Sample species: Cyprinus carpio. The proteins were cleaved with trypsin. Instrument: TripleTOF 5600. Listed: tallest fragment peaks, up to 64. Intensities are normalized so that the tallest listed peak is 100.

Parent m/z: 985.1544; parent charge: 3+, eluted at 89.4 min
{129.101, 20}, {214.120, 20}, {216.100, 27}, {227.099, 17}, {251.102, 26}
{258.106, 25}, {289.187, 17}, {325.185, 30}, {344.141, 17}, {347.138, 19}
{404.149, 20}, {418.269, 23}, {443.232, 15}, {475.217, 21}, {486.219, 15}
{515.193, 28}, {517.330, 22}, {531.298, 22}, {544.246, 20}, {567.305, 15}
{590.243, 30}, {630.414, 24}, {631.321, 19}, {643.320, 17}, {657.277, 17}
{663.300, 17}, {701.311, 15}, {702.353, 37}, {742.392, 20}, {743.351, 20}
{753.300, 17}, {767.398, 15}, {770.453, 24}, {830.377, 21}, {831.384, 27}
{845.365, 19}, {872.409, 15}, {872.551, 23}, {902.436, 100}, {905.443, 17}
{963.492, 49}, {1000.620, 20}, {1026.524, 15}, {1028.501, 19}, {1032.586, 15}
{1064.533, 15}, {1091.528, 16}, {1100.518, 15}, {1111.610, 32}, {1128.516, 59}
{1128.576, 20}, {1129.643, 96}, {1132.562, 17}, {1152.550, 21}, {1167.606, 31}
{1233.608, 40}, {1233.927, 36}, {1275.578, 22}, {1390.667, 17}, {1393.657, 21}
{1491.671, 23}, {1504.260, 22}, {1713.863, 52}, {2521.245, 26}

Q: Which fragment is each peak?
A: 129.101 (y1-H2O+); 418.269 (y4+); 475.217 (internal PEFT); 486.219 (internal VEQE); 517.330 (y5+); 590.243 (internal PEFTD); 630.414 (y6+); 631.321 (b6+); 702.353 (b7+); 831.384 (b8+); 872.551 (y8+); 902.436 (b9+); 1000.620 (y9+); 1026.524 (y18++); 1128.516 (b11+); 1129.643 (y10+); 1275.578 (b12+); 1491.671 (b14+)

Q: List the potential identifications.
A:
#1 (pyro)-QTAPIHAEAPEFTDM(ox)SVEQEILVTGIK [99%]

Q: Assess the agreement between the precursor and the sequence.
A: The theoretical value, m/z 985.1548, yields a relative error of -0.4 ppm.

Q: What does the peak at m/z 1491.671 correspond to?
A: Peak m/z 1491.671 -> b14+: the first 14 residues (QTAPIHAEAPEFTD), charge 1+.